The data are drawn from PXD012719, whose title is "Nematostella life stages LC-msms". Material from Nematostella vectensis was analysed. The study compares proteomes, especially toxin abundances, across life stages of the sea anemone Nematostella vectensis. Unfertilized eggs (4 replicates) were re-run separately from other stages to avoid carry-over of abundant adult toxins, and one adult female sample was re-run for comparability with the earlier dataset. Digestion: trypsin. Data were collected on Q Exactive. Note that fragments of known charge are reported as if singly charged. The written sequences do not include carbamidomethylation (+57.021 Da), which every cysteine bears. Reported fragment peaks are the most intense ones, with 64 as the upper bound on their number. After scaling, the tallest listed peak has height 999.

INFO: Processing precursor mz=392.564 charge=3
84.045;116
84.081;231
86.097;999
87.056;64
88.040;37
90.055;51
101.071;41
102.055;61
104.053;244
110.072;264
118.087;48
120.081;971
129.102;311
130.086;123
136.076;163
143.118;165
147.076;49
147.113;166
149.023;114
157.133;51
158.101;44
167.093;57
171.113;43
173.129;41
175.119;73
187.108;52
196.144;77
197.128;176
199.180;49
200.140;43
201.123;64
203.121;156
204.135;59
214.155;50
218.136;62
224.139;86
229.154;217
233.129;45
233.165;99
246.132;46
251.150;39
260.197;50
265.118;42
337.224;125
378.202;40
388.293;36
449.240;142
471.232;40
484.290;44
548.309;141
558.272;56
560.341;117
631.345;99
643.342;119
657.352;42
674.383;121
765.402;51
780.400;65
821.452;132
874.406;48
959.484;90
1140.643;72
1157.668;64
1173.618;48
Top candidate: QLLFNGDKLK (99%)
Modified residues: none | Elemental formula: C54H90N14O15 | Bond coverage: 6 of 9 | Protein: Gamma-glutamyltransferase (NEMVEDRAFT_v1g112072, A7SBB1) | Residues: 151-160 | Organism: Nematostella vectensis
Identified fragments: 147.113: y1, 260.197: y2, 388.293: y3, 560.341: y5, 674.383: y6, 821.452: y7, 129.102: y1-H2O, 130.086: y1-NH3, 657.352: y6-NH3, 224.139: b2-H2O, 337.224: b3-H2O, 484.290: b4-H2O, 101.071: a1, 214.155: a2, 84.045: Imm-Q-NH3, 84.081: Imm-K-NH3, 86.097: Imm-L/I, 87.056: Imm-N, 88.040: Imm-D, 120.081: Imm-F